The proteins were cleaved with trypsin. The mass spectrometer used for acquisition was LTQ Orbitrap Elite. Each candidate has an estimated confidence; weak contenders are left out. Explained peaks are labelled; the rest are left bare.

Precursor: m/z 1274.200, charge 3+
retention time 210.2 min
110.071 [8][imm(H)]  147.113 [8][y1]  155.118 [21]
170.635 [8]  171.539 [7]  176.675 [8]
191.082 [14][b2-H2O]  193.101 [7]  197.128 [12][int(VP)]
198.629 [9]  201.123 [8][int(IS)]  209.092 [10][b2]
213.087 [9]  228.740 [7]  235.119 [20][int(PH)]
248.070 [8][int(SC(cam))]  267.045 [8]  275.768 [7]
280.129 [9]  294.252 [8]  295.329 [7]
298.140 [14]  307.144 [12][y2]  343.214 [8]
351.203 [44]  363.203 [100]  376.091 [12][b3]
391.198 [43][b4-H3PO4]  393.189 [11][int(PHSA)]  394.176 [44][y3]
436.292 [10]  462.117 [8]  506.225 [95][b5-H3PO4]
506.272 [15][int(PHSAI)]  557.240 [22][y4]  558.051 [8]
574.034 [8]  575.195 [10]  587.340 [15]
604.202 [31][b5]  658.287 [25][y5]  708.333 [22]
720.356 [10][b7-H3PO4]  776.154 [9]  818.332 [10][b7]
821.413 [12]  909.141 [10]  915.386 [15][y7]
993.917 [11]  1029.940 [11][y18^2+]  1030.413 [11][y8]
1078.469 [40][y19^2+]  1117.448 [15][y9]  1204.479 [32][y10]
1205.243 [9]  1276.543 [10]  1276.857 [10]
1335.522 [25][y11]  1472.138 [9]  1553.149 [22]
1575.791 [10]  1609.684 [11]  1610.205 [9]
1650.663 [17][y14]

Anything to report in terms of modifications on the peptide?
Yes, list cyclisation to pyroglutamate on the N-terminus, phosphorylation on S3 and carbamidomethylation on C33.

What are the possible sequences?
(pyro)-QPS(ph)IDLTDDDQTSSVPHSAISDIMSSDQETYSC(cam)K 99%

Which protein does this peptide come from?
Centrosomal protein of 170 kDa (Cep170, Q6A065), residues 1006 to 1039.

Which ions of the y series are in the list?
y1, y2, y3, y4, y5, y7, y8, y9, y10, y11, y14, y18 and y19.

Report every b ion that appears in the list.
b2, b3, b5 and b7.

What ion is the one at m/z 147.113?
The identity of the m/z 147.113 peak is y1: the last residue (K), charge 1+.